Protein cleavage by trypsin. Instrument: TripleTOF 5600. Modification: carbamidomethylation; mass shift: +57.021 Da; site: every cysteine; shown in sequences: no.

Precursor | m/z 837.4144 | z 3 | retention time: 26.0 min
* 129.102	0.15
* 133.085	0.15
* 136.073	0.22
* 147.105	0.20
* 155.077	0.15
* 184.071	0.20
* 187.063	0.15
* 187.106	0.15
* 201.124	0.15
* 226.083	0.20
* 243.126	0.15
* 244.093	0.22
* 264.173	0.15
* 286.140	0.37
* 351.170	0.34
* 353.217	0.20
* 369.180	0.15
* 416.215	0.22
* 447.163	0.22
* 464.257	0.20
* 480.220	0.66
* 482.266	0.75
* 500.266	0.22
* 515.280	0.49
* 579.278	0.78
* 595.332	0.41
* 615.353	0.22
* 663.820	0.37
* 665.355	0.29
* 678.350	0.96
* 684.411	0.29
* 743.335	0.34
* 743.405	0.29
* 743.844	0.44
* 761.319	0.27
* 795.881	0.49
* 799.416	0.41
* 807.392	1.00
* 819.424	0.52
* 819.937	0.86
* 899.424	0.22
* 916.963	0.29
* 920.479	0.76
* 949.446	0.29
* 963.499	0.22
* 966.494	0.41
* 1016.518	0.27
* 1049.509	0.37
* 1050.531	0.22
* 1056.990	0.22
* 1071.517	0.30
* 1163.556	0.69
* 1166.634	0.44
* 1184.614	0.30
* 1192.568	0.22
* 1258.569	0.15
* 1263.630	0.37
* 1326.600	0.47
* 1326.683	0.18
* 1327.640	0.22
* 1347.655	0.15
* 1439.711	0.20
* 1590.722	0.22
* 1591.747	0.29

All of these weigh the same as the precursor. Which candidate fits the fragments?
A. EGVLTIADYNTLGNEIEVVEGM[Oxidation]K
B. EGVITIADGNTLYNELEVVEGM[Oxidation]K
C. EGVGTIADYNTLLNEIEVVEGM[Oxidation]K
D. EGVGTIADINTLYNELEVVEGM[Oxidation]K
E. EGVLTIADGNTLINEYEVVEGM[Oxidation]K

B fits best.

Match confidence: 99%
Identified fragments: 807.392 (y7), 678.350 (y6), 579.278 (y5), 920.479 (y8), 482.266 (b5-H2O), 1163.556 (y10), 480.220 (y4), 515.280 (y5-CH4SO), 1326.600 (y11), 799.416 (b8), 1049.509 (y9), 286.140 (b3), 663.820 (y11++), 351.170 (y3), 1071.517 (b11), 1184.614 (b12), 949.446 (y17++), 136.073 (imm(Y)), 244.093 (internal NE), 416.215 (y4-CH4SO), 500.266 (b5), 226.083 (internal NE-H2O), 1439.711 (y12), 129.102 (y1-H2O), 1347.655 (b13)